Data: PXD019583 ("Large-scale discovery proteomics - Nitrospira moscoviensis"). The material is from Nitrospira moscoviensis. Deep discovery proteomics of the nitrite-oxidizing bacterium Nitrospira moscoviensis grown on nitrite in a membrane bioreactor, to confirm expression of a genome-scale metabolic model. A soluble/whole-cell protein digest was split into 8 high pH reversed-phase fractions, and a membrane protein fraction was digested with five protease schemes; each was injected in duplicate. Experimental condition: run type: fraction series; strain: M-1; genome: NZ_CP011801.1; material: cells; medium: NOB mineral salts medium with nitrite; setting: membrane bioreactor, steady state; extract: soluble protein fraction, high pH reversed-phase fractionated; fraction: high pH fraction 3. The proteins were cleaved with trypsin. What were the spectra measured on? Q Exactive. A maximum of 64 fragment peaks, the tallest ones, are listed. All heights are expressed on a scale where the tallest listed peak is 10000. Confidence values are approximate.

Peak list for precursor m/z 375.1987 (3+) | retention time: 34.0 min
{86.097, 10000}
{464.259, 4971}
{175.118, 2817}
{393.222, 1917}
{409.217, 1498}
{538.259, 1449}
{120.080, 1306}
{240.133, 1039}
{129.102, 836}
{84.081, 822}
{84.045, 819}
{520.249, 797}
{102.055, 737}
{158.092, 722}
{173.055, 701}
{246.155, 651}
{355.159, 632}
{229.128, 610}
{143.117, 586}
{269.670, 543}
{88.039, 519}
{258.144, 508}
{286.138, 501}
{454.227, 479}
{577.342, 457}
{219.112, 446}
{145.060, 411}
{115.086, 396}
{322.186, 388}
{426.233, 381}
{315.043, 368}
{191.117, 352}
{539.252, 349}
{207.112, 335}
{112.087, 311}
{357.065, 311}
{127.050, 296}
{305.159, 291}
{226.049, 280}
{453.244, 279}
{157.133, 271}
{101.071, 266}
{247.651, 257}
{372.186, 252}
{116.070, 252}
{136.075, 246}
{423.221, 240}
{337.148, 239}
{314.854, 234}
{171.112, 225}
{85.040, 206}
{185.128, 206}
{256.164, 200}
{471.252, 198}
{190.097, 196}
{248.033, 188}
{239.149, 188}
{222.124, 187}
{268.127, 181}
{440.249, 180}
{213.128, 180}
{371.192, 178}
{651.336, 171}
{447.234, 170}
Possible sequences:
1) TRLGSASEFR - 90%
Modifications: none
Elemental formula: C47H78N16O16
Monoisotopic mass: 1122.5782 Da
Mass error: -3.5 ppm
Bond coverage: 4 of 9
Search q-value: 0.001
Observed mass: 1122.574 Da
Order not fixed by the main ion series: T1-S5, S7-E8
Peak labels: 84.045 imm(E-H2O), 86.097 imm(L/I), 102.055 imm(E), 112.087 imm(R-NH3), 120.080 imm(F), 158.092 y_1-NH3, 175.118 y_1, 240.133 int(LGS-H2O), 258.144 int(LGS), 305.159 y_5++, 322.186 y_2, 520.249 y_4-H2O, 538.259 y_4